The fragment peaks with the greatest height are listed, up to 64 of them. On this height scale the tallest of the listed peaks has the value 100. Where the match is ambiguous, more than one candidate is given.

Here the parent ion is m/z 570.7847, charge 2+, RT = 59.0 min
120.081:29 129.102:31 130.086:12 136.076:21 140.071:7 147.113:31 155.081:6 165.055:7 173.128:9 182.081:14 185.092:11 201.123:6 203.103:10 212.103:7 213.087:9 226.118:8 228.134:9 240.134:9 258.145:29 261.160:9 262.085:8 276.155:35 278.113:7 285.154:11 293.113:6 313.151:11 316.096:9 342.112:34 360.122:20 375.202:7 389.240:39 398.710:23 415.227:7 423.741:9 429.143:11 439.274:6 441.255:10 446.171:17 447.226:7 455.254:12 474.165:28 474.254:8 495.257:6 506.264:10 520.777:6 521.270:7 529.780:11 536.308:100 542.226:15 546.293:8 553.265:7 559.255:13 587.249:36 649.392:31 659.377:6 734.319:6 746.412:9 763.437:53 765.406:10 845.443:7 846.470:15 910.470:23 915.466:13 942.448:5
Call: ETM(+15.99)NIFLEK, 99%
Modified residues: oxidation on M3
Precursor mass error: +1.4 ppm
Bond coverage: 8 of 8
Source protein: TATA-binding protein-associated factor 172 (BTAF1, O14981)
Precursor neutral mass: 1139.555 Da
Order not fixed by the main ion series: none
Interpreted peaks:
  120.081 imm. F
  129.102 y_1-18
  130.086 y_1-17
  147.113 y_1
  203.103 a_2
  213.087 b_2-18
  228.134 internal NI
  258.145 y_2-18
  261.160 internal IF
  262.085 internal M(+15.99)N
  276.155 y_2
  360.122 b_3-18
  375.202 internal NIF
  389.240 y_3
  447.226 y_7-17^2+
  474.165 b_4-18
  506.264 y_8^2+
  536.308 y_4
  587.249 b_5-18
  649.392 y_5
  734.319 b_6-18
  746.412 y_6-17
  763.437 y_6
  846.470 y_7-64
  910.470 y_7

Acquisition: The biological source of the sample is Homo sapiens. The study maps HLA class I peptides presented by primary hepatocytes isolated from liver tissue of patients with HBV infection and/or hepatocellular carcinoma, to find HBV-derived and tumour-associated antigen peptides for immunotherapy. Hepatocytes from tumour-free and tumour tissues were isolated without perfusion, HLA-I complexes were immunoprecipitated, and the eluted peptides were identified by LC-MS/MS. The sample: extract: HLA-I bound peptides (immunoprecipitation). Enzyme field: none; sample not digested. MS instrument: Orbitrap Fusion Lumos | fragmentation: HCD.